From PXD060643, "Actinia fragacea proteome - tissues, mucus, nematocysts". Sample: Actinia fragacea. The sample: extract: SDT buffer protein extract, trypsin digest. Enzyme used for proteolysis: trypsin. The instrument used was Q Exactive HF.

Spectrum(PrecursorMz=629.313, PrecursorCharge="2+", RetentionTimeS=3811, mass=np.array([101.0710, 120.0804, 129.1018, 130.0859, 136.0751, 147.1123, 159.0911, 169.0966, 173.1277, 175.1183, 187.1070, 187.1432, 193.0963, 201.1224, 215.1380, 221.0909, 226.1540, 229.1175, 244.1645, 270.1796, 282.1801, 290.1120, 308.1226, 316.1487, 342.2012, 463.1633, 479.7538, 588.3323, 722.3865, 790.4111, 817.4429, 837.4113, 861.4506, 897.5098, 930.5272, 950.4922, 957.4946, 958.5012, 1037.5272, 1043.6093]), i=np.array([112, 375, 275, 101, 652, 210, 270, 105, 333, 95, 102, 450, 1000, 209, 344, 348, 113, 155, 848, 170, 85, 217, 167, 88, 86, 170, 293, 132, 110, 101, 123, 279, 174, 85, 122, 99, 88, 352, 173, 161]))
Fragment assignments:
| m/z | ion |
|---|---|
| 120.0804 | Imm-F |
| 129.1018 | y1-H2O+ |
| 130.0859 | y1-NH3+ |
| 136.0751 | Imm-Y |
| 147.1123 | y1+ |
| 173.1277 | internal-SL-CO |
| 193.0963 | a2+ |
| 201.1224 | internal-SL |
| 221.0909 | b2+ |
| 226.1540 | y2-H2O+ |
| 229.1175 | internal-LD |
| 244.1645 | y2+ |
| 290.1120 | b3-H2O+ |
| 308.1226 | b3+ |
| 316.1487 | internal-SLD |
| 722.3865 | y6+ |
| 837.4113 | y7+ |
| 950.4922 | y8+ |
| 1037.5272 | y9+ |
What it could be:
1) GYSLDMFSIPK: 99%
Molecular formula: C58H88N12O17S
Explained intensity: 61%
Bond coverage: 6 of 10